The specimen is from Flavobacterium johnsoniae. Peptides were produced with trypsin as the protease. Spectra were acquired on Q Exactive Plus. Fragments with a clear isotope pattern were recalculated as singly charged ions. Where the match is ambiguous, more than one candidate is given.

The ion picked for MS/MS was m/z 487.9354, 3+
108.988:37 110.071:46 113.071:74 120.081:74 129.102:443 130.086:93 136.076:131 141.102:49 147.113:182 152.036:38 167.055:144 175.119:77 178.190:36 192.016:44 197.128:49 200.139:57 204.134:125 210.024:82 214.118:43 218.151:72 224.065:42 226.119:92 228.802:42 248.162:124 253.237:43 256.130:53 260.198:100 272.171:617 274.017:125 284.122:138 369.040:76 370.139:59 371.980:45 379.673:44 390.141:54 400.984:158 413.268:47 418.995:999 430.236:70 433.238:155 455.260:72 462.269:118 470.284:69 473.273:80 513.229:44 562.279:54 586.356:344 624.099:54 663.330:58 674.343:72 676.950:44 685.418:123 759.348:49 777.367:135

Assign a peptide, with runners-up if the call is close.
KGSVTIVNTETANK
How sure: almost certain, 99%

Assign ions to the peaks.
y1-H2O at 129.102, y1-NH3 at 130.086, y1 at 147.113, b3-NH3 at 256.130, y4 at 433.238, b5-H2O at 455.260, b5 at 473.273, y5 at 562.279, b6 at 586.356, y6 at 663.330, b7 at 685.418, y7-H2O at 759.348, y7 at 777.367

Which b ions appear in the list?
b5, b6 and b7.